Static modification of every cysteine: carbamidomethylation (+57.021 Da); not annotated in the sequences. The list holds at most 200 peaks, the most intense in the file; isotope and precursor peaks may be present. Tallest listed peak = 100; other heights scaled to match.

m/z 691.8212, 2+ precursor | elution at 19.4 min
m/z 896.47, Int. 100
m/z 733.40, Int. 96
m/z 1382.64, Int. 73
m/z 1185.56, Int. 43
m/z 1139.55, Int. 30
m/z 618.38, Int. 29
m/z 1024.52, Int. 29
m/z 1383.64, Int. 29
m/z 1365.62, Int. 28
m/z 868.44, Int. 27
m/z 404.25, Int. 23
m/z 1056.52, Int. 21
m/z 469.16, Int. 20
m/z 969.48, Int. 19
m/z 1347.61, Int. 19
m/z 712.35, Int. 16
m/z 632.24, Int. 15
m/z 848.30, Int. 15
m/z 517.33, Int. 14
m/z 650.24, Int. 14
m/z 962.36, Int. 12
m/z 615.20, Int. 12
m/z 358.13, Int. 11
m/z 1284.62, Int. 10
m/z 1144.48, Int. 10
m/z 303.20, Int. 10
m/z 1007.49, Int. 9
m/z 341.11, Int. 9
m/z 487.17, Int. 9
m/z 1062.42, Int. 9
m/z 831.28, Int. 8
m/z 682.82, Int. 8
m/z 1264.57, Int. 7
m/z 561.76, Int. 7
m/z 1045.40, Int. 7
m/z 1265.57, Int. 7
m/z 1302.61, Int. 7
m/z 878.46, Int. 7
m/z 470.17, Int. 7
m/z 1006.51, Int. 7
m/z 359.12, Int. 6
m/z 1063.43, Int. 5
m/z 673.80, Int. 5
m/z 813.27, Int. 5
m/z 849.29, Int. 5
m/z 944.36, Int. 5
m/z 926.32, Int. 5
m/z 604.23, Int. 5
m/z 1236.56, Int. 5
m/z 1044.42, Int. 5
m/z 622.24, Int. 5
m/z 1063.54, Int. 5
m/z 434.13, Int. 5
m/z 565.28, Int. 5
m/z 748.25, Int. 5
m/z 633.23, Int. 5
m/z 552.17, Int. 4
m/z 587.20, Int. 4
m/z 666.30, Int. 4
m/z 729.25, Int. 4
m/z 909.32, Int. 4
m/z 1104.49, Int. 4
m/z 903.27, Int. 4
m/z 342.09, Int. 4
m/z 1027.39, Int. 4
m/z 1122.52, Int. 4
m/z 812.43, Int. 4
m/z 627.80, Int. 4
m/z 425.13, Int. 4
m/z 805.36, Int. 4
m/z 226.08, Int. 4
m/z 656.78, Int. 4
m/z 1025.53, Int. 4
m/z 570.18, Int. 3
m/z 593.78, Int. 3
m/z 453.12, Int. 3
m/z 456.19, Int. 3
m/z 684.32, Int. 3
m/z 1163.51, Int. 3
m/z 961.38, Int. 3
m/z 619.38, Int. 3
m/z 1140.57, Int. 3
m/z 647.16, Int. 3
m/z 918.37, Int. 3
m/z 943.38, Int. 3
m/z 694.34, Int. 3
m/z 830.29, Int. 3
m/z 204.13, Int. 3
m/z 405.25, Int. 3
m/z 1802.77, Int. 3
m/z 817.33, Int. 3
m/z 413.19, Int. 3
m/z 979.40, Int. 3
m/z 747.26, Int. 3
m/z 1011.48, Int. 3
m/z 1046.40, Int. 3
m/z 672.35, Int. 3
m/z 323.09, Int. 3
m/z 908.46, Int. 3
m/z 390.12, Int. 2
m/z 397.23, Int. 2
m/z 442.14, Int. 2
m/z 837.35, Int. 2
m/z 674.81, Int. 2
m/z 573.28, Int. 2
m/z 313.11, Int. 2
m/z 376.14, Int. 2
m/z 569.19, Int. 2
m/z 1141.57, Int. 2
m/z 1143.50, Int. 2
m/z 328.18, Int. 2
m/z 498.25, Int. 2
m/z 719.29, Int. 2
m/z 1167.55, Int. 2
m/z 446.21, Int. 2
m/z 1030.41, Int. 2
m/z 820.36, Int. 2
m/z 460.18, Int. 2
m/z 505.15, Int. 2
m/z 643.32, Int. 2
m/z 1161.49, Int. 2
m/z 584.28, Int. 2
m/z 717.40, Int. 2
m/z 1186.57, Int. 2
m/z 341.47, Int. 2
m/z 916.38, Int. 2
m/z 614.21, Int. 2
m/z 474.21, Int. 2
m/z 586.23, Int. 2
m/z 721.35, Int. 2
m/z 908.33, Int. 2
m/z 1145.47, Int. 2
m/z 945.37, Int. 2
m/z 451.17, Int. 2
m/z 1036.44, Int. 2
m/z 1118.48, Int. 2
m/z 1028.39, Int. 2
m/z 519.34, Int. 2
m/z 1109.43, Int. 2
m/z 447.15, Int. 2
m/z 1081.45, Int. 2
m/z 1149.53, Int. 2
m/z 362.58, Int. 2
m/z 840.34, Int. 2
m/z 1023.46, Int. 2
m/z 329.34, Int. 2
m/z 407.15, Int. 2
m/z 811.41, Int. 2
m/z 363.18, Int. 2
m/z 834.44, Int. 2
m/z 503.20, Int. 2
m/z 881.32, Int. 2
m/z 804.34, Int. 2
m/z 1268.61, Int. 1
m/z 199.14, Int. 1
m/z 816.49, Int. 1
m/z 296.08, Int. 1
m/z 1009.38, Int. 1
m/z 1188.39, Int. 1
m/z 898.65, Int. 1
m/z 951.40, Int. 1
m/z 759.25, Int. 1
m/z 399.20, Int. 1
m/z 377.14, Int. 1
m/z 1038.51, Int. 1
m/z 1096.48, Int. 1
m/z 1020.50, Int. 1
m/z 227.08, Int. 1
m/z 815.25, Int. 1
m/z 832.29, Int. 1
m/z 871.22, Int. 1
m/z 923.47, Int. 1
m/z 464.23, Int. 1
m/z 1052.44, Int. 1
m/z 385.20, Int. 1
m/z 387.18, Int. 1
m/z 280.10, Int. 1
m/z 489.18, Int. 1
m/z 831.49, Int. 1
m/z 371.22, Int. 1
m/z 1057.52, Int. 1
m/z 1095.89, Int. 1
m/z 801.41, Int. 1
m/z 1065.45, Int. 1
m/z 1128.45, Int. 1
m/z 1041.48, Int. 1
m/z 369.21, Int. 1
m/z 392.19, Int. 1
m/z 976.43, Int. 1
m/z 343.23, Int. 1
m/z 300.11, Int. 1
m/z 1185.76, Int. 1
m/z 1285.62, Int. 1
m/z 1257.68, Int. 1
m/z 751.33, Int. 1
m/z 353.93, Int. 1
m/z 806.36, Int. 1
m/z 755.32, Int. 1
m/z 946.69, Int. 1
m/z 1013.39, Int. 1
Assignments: 204.13 y2 | 226.08 b2-H2O | 227.08 b2-H2O 13C | 303.20 y3 | 341.11 b3-H2O | 342.09 b3-NH3 | 359.12 b3 | 371.22 internal LTVG | 404.25 y4 | 405.25 y4 13C | 407.15 internal DQY | 469.16 b4-H2O | 470.17 b4-H2O 13C | 487.17 b4 | 517.33 y5 | 561.76 y10-NH3 2+ | 618.38 y6 | 619.38 y6 13C | 622.24 a5 | 632.24 b5-H2O | 633.23 b5-H2O 13C | 650.24 b5 | 682.82 parent-H2O 2+ | 733.40 y7 | 747.26 b6-H2O | 748.25 b6-NH3 | 848.30 b7-H2O | 849.29 b7-NH3 | 878.46 y8-H2O | 896.47 y8 | 951.40 a8 | 961.38 b8-H2O | 962.36 b8-NH3 | 979.40 b8 | 1006.51 y9-H2O | 1007.49 y9-NH3 | 1024.52 y9 | 1025.53 y9 13C | 1062.42 b9-H2O | 1063.43 b9-H2O 13C | 1122.52 y10-NH3 | 1139.55 y10 | 1161.49 b10-H2O | 1236.56 b11 | 1382.64 parent | 1383.64 parent 13C
Match: ENDQYDTLTVGK, 99%
Mods: none | Chemical formula: C58H91N15O24 | Calculated monoisotopic mass: 1381.6361 Da | Bonds covered: 10 of 11 | Taxon: Periconia digitata | Measured neutral mass: 1381.628 Da

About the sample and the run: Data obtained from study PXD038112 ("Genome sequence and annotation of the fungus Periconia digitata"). Species sampled: Periconia digitata. The sample: strain: Y3 (CNCM I-4278); material: mycelium. Proteins were cut into peptides with trypsin. Data were collected on timsTOF Pro.